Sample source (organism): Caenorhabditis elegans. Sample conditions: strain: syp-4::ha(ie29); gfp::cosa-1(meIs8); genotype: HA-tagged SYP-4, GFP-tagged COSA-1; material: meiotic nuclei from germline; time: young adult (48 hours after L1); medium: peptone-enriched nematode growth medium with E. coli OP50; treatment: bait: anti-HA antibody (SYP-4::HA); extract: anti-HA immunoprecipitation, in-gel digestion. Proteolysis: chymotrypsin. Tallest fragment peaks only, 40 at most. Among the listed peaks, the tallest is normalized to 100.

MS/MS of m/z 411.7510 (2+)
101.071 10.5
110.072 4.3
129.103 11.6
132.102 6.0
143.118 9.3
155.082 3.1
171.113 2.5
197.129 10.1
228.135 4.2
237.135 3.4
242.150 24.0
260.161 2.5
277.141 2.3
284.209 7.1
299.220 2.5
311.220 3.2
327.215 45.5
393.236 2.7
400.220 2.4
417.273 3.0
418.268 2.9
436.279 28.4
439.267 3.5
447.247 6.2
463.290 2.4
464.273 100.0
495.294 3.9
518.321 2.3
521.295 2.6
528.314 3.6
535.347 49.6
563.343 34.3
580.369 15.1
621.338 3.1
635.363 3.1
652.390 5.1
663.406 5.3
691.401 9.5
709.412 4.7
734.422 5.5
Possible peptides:
* AVRHVQL (prob. 99%)
Molecular formula: C36H63N13O9
Calculated mass: 821.4872 Da
Precursor error: +0.3 ppm
Intensity explained: 80%
Backbone bonds with an ion: 5 of 6
Protein match: Small ribosomal subunit protein uS3 (rps-3, P48152)
Protein positions: 173-179
Organism: Caenorhabditis elegans
Termini: one end was not made by the enzyme
Order not shown by the fragments: A1-V2
Fragment matches:
464.273,b4
535.347,a5
327.215,b3
563.343,b5
436.279,a4
242.150,y2-H2O
101.071,Q immonium
691.401,b6
143.118,a2
447.247,b4-NH3
132.102,y1
663.406,a6
652.390,y5
110.072,H immonium
228.135,VQ internal
237.135,HV internal
635.363,y5-NH3
393.236,VRH internal
521.295,RHVQ internal
299.220,a3
171.113,b2
260.161,y2